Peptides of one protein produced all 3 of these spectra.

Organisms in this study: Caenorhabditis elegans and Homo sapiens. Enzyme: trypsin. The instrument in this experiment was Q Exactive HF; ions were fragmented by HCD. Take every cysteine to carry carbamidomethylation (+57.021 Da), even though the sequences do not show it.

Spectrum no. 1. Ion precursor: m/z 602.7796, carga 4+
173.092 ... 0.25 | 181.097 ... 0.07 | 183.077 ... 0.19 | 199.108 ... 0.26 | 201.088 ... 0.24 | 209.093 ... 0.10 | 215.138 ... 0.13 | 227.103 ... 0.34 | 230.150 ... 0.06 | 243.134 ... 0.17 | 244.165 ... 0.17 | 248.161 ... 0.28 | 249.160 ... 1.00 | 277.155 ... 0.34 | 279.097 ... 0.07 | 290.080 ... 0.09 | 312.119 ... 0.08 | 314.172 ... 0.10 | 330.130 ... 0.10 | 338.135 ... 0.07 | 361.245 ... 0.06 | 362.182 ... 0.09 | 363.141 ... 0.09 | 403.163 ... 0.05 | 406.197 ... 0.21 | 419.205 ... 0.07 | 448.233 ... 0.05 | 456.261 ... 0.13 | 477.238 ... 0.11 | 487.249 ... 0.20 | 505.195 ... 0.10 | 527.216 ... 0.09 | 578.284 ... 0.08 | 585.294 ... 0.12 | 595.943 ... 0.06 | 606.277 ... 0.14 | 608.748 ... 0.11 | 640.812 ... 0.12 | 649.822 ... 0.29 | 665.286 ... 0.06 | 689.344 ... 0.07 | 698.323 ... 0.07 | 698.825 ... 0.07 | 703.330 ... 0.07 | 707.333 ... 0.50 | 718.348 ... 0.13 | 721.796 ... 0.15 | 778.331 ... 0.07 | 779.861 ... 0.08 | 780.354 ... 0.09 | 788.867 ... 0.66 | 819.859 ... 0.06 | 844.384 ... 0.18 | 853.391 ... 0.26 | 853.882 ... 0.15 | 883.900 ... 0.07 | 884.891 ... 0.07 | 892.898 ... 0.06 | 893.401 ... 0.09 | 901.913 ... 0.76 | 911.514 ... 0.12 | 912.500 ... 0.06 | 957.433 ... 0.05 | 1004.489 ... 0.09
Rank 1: YLEAEPEYDEEEHREQITK
Reliability: almost certain
Fragment annotation:
249.160 a2
901.913 y14 2+
788.867 y12 2+
707.333 y11 2+
227.103 internal-EP
277.155 b2
649.822 y10 2+
248.161 y2
199.108 internal-EP-CO
853.391 y13 2+
173.092 internal-EA-CO
201.088 internal-EA
406.197 b3
183.077 internal-EA-H2O
844.384 y13-H2O 2+
243.134 internal-LE
606.277 b5
215.138 internal-IT
456.261 y7 2+
640.812 y10-H2O 2+
911.514 y7
585.294 y9 2+
477.238 b4
209.093 internal-EP-H2O
330.130 internal-EAE
505.195 internal-PEYD
314.172 internal-LEA
893.401 y14-NH3 2+
780.354 y12-NH3 2+
578.284 a5
779.861 y12-H2O 2+
312.119 internal-EAE-H2O
698.825 y11-NH3 2+
279.097 internal-YD
703.330 b6
698.323 y11-H2O 2+
230.150 y2-H2O
361.245 y3
892.898 y14-H2O 2+
957.433 y15-H2O 2+

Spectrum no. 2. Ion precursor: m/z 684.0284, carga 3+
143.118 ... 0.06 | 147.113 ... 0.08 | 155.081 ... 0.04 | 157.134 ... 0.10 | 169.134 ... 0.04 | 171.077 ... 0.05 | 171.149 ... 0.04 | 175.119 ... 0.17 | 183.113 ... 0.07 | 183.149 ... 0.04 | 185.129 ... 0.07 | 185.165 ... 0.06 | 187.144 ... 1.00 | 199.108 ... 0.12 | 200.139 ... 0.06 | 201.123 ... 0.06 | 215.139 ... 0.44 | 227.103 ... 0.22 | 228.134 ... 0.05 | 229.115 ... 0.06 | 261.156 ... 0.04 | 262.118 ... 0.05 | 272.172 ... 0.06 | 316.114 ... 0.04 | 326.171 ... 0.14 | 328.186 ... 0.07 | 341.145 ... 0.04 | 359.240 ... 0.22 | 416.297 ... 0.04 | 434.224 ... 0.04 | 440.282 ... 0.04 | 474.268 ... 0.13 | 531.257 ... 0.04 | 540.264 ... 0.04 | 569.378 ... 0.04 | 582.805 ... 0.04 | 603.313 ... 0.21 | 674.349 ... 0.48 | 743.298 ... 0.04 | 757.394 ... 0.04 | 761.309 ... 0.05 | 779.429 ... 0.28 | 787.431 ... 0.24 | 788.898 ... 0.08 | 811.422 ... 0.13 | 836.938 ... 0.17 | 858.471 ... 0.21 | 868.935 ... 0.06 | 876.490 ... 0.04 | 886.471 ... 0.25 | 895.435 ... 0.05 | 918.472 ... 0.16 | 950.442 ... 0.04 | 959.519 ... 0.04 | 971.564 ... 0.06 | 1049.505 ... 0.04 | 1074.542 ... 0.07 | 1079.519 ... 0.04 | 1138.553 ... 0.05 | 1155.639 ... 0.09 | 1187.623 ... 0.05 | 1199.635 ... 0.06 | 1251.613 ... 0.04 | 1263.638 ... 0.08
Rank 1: TLVDM[+15.9949]RYPSLAIAEDIAR
Reliability: almost certain
Fragment annotation:
187.144 a2
674.349 y6
215.139 b2
779.429 y14-CH4SO 2+
886.471 y16-CH4SO 2+
787.431 y7
359.240 y3
858.471 y8
603.313 y5
836.938 y15-CH4SO 2+
175.119 y1
918.472 y16 2+
811.422 y14 2+
474.268 y4
157.134 internal-LA-CO
1155.639 y11
1263.638 b11
185.129 internal-LA
183.113 internal-SL-H2O
328.186 internal-LVD
201.123 internal-SL
868.935 y15 2+
895.435 b7
540.264 b9 2+
316.114 internal-AED
1079.519 b9
531.257 b9-H2O 2+

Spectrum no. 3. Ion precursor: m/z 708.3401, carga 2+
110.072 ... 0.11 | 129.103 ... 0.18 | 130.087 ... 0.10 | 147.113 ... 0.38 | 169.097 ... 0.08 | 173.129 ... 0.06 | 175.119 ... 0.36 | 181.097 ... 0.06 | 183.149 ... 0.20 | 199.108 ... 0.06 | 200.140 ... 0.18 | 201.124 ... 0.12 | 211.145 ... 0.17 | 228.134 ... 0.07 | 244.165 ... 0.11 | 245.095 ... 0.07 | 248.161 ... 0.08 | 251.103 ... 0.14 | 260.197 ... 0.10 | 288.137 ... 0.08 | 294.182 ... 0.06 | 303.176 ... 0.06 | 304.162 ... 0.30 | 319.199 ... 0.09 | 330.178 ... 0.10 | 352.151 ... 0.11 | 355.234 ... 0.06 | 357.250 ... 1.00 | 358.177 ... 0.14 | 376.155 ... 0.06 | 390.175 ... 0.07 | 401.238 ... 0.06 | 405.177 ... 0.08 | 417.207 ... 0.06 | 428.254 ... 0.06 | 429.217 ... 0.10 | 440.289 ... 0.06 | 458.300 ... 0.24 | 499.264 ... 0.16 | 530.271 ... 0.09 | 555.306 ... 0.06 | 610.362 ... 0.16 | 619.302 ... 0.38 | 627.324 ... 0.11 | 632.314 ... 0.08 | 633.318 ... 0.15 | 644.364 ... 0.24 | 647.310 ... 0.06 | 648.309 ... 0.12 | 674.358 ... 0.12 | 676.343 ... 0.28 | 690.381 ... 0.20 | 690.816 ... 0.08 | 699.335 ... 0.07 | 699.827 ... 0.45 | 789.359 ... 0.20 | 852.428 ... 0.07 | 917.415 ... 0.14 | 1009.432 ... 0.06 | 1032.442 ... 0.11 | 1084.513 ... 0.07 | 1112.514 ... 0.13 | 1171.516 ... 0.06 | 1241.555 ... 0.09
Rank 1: NLRDQPQMEER
Reliability: almost certain
Fragment annotation:
699.827 p-NH3 2+
175.119 y1
304.162 y2
789.359 y6
200.140 a2
499.264 b4
917.415 y7
1112.514 b9
1032.442 y8
627.324 b5
1241.555 b10
228.134 b2
852.428 b7
1084.513 a9
699.335 p-H2O 2+
1171.516 y9-NH3

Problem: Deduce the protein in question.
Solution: Vitellogenin-6 (vit-6, P18948, Caenorhabditis elegans).